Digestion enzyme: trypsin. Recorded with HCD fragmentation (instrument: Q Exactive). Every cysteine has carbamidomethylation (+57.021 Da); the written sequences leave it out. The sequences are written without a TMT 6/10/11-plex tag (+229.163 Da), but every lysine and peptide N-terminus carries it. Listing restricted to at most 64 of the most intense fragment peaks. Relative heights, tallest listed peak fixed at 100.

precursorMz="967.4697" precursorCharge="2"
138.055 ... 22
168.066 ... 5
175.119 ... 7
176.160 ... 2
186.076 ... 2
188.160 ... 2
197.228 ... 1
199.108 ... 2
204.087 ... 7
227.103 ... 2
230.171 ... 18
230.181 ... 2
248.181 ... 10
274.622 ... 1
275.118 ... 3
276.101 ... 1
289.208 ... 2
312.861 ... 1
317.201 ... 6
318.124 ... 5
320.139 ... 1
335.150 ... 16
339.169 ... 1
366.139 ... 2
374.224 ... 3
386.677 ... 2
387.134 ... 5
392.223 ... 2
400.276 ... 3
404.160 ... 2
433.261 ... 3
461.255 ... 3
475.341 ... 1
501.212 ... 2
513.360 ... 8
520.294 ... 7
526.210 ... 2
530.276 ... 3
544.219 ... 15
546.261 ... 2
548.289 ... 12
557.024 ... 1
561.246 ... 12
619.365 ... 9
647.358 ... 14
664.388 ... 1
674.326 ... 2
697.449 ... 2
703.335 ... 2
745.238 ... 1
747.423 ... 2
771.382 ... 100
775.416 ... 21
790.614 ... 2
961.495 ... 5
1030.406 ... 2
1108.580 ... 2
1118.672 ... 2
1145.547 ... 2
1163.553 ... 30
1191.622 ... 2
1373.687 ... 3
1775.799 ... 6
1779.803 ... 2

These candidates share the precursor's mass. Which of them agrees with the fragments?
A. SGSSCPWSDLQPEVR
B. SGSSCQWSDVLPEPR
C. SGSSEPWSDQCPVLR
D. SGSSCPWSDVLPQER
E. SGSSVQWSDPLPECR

Answer: E
Count the b and y ions that match: 5 for A, 5 for B, 5 for C, 5 for D and 14 for E.

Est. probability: 99%
Fragment ions: y1 175.119, int. PE-CO 199.108, int. PE 227.103, intact tag 230.171, a1 289.208, b1 317.201, y2-NH3 318.124, y2 335.150, b2 374.224, int. PEC 387.134, a3 433.261, b3 461.255, a4 520.294, b4-H2O 530.276, y4-NH3 544.219, b4 548.289, y4 561.246, a5 619.365, b5 647.358, y5 674.326, a6 747.423, y6 771.382, b6 775.416, b7 961.495, b9-H2O 1145.547, b9 1163.553, b11 1373.687